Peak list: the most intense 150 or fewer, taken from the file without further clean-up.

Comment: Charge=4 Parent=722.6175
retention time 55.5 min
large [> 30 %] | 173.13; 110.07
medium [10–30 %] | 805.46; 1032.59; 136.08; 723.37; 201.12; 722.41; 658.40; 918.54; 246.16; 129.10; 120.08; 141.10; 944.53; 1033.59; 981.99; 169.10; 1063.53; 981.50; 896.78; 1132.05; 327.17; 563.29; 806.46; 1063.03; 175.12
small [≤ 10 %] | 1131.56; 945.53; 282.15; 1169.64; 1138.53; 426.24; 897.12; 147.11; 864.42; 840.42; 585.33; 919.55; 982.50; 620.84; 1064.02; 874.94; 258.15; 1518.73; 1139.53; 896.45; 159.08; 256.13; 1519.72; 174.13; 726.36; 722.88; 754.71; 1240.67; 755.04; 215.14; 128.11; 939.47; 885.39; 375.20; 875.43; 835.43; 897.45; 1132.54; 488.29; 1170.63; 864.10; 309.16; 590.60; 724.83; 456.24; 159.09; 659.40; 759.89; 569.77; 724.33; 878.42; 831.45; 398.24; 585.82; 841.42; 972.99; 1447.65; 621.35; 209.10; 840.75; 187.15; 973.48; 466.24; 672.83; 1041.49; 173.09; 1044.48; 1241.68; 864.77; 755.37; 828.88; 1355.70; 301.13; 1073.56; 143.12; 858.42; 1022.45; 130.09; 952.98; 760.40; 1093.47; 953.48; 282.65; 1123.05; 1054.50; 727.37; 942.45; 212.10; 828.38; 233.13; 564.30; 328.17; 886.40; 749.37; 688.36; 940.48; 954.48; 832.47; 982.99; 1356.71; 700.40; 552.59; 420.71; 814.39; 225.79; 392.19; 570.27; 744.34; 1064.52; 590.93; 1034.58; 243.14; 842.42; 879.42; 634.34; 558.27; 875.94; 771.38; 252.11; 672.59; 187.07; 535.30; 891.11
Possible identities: {"TVPASAVHYGGVTEYDAHNLFGLLEAR": 0.99}
Modifications: none
Elemental formula: C130H195N35O40
Monoisotopic mass: 2886.4301 Da
Measured neutral mass: 2886.441 Da
Peaks accounted for: 110.07 = H immonium; 120.08 = F immonium; 136.08 = Y immonium; 141.10 = internal-PA-CO; 159.08 = internal-AS; 169.10 = internal-PA; 173.13 = a2; 174.13 = a2 13C; 175.12 = y1; 187.07 = internal-DA; 201.12 = b2; 209.10 = internal-AH; 215.14 = internal-LE-CO; 243.14 = internal-LE; 246.16 = y2; 252.11 = internal-HN; 256.13 = internal-PAS; 258.15 = internal-SAV; 301.13 = internal-HY; 327.17 = internal-PASA; 328.17 = internal-PASA 13C; 375.20 = y3; 426.24 = internal-PASAV; 456.24 = b5; 488.29 = y4; 563.29 = internal-PASAVH; 564.30 = internal-PASAVH 13C; 585.33 = y10^2; 620.84 = y11^2; 621.35 = y11^2 13C; 658.40 = y6; 659.40 = y6 13C; 672.59 = y25^4; 754.71 = y20^3; 755.04 = y20^3 13C; 755.37 = y20^3 13C2; 759.89 = y13^2; 760.40 = y13^2 13C; 805.46 = y7; 806.46 = y7 13C; 840.42 = y23^3; 840.75 = y23^3 13C; 864.10 = y24^3; 864.42 = y24^3 13C; 864.77 = y24^3 13C2; 874.94 = y15^2; 896.45 = y25^3; 918.54 = y8; 919.55 = y8 13C; 952.98 = y17^2; 953.48 = y17^2 13C; 972.99 = y18-NH3^2; 973.48 = y18-NH3^2 13C; 981.50 = y18^2; 1032.59 = y9; 1033.59 = y9 13C; 1034.58 = y9 13C2; 1054.50 = y19-NH3^2; 1063.03 = y19^2; 1063.53 = y19^2 13C; 1064.02 = y19^2 13C2; 1064.52 = y19^2 13C3; 1123.05 = y20-NH3^2; 1131.56 = y20^2; 1169.64 = y10; 1240.67 = y11; 1241.68 = y11 13C; 1355.70 = y12; 1356.71 = y12 13C

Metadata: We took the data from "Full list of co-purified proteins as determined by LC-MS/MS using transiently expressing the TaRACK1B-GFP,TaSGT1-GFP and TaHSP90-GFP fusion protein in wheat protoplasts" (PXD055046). Sample: Triticum aestivum. Protoplasts harvested 16 h after transfection, lysed, immunoprecipitated on beads, glycine elution; SDS lysis, overnight trypsin digestion, C18 desalting; nanoLC (Easy nLC) Q Exactive LC-MS/MS, data-dependent acquisition. Sample conditions: material: protoplasts; genotype: transient expression of TaSGT1-GFP; treatment: bait TaSGT1-GFP; time: 16 h after transfection; extract: immunoprecipitation eluate. Proteolytic enzyme: trypsin. The technique used to fragment the peptides was HCD.